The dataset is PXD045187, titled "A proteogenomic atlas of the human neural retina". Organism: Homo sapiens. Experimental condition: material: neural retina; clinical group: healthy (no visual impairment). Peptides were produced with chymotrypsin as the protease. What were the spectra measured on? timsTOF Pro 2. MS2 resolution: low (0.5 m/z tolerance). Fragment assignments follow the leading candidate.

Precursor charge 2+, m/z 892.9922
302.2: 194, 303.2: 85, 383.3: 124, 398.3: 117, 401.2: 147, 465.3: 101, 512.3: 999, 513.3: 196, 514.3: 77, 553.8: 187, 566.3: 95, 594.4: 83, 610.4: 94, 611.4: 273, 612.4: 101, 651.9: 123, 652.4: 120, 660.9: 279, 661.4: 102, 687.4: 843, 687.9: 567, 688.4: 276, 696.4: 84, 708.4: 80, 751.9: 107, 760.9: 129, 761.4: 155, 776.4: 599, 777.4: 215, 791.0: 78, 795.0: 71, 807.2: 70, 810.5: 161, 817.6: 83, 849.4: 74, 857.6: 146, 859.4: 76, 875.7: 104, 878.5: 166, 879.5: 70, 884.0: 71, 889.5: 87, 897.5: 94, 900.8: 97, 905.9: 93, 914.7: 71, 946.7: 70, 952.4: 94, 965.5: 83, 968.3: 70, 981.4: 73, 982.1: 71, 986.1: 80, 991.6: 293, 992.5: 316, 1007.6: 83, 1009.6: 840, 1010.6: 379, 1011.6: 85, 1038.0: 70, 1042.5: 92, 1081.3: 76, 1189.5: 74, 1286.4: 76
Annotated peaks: 465.3 y4; 566.3 y5 +T; 776.4 y7 +PI; 889.5 y8 +I; 398.3 b4; 594.4 b6 +PV; 708.4 b7 +N; 1009.6 b10 +STI; 661.4 y6-H2O; 878.5 b9-H2O; 991.6 b10-H2O; 992.5 b10-NH3; 981.4 a10; 884.0 precursor-H2O²⁺; 1010.6 b10+i
Match: VIANPVNSTIPITAEVF, probability 0.99
PTMs: none
Molecular formula: C82H133N19O25
Precursor mass error: -1.2 ppm
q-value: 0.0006
Measured neutral mass: 1783.970 Da
Cleavage: one end was not made by the enzyme
Stretches of unproven order: V1-N4, P5-V6, S8-T9, P11-I12, A14-F17